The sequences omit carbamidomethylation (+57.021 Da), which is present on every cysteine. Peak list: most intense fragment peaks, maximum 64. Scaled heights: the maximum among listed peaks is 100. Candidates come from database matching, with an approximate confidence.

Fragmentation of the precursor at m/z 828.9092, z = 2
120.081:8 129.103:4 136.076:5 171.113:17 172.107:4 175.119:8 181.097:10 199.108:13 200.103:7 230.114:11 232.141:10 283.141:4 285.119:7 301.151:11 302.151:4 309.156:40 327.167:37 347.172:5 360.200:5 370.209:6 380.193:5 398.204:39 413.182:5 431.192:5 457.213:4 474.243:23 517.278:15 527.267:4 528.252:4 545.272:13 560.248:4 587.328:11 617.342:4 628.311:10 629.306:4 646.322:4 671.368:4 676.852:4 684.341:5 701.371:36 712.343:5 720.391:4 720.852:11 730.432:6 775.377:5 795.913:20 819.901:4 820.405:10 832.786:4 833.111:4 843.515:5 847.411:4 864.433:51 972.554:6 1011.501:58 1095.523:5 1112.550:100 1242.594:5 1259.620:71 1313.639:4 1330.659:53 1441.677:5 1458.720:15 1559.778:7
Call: PTQAFTFYNINQGR
ID confidence: 0.99
Modified residues: none | Calculated monoisotopic mass: 1655.8056 Da | Error: -1.1 ppm | Share of listed intensity explained: 88% | Bonds covered: 12 of 13 | Source protein: Metallophosphoesterase domain-containing protein 1 (MPPED1, O15442) | Protein positions: 54-67
Labelled peaks:
y9 1112.55
y10 1259.62
y8 1011.50
y11 1330.66
y7 864.43
b3-H2O 309.16
b4 398.20
b3 327.17
y6 701.37
y4 474.24
a2 171.11
y12 1458.72
a5 517.28
b2 199.11
b5 545.27
y5 587.33
y12-H2O++ 720.85
int. TQ 230.11
int. TQA 301.15
b2-H2O 181.10
b6-H2O 628.31
y2 232.14
precursor-NH3++ 820.41
y1 175.12
Imm-F 120.08
int. QA 200.10
a4 370.21
y12-NH3 1441.68
y6-NH3 684.34
b4-H2O 380.19
int. QAF 347.17
y3 360.20
b7-H2O 775.38
Imm-Y 136.08
y10-NH3 1242.59
y9-NH3 1095.52
b6 646.32
int. QA-CO 172.11
y11-NH3 1313.64
y4-NH3 457.21
int. TQA-H2O 283.14
precursor-H2O++ 819.90
b5-H2O 527.27
y7-NH3 847.41

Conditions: The analysed material came from Homo sapiens. Fragmentation was done with HCD.